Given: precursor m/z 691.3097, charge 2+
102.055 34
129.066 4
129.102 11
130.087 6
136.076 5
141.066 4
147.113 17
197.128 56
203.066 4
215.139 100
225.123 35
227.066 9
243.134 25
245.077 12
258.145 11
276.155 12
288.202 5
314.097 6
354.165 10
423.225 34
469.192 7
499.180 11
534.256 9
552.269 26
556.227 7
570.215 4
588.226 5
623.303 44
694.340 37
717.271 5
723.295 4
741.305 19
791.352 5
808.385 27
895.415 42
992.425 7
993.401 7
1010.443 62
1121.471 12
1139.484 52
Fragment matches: 215.139 [a2], 1010.443 [y9], 1139.484 [y10], 623.303 [y5], 895.415 [y8], 694.340 [y6], 225.123 [b2-H2O], 423.225 [y3], 102.055 [a1], 808.385 [y7], 552.269 [y4], 243.134 [b2], 741.305 [b7-H2O], 147.113 [y1], 1121.471 [y10-H2O], 245.077 [int(ED)], 276.155 [y2], 258.145 [y2-H2O], 129.102 [y1-H2O], 354.165 [b3-H2O], 534.256 [y4-H2O], 227.066 [int(ED-H2O)], 469.192 [b4-H2O], 556.227 [b5-H2O], 992.425 [y9-H2O], 130.087 [y1-NH3], 791.352 [y7-NH3], 203.066 [int(DS)]
Peptide call: ELEDSNAAEFEK (confidence 0.99)
Modifications: none; Calculated mass: 1380.6045 Da; Matched intensity: 85%; Bond coverage: 10 of 11; Precursor neutral mass: 1380.605 Da

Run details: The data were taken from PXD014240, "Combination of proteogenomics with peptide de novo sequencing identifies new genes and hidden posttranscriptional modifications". Taxon: Sordaria macrospora. Conditions of this sample: strain: R19027 (wild type); genotype: wild type; genome: PRJNA391581; material: mycelium; time: 7 days; medium: BMM liquid medium; method: trypsin digestion, pH 8. The protein sample was treated with trypsin for digestion.